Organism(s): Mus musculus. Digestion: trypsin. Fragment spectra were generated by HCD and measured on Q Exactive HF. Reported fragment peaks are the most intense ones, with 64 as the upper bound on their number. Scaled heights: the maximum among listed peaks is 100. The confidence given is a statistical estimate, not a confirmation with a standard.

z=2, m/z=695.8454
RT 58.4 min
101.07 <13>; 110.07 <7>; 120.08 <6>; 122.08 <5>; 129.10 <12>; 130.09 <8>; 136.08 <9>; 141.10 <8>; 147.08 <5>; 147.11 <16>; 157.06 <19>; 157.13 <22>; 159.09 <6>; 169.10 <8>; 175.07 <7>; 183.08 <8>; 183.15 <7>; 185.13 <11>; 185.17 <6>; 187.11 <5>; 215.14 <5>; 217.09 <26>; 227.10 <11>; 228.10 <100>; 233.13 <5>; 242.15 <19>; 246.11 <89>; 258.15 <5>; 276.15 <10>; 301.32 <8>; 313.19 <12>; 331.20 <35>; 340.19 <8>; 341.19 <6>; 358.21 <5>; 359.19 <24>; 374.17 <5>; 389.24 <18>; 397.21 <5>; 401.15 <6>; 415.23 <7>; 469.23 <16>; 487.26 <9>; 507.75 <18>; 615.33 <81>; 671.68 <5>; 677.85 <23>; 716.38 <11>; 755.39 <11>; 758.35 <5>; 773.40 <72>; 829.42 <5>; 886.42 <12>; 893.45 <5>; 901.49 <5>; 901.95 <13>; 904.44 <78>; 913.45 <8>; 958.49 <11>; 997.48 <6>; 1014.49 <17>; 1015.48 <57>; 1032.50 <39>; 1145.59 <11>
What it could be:
1. SSAIQMGTPELEK: confident
Mods: none
Mass error: -3.4 ppm
Intensity explained: 80%
Backbone bonds with an ion: 10 of 12
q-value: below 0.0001
Source protein: A-kinase anchor protein 5 (Akap5, D3YVF0)
Residues: 213-225
Taxon: Mus musculus
Measured neutral mass: 1389.676 Da
Order not shown by the fragments: P9-E10
Ions assigned: {"b3-H2O": 228.10, "b3": 246.11, "y5": 615.33, "y8": 904.44, "y7": 773.40, "y9-NH3": 1015.48, "y9": 1032.50, "a4": 331.20, "b4": 359.19, "int(AI-CO)": 157.13, "b2-H2O": 157.06, "int(IQ)": 242.15, "y3": 389.24, "y9-H2O++": 507.75, "y9-H2O": 1014.49, "int(PELE)": 469.23, "y1": 147.11, "imm. Q": 101.07, "y8-H2O": 886.42, "y1-H2O": 129.10, "int(AIQ)": 313.19, "int(PE)": 227.10, "y7-H2O": 755.39, "y10": 1145.59, "int(AI)": 185.13, "y6": 716.38, "y2": 276.15, "b5": 487.26, "int(PEL)": 340.19, "y1-NH3": 130.09, "b2": 175.07, "b4-H2O": 341.19, "a2": 147.08, "y2-H2O": 258.15, "b8-H2O": 758.35}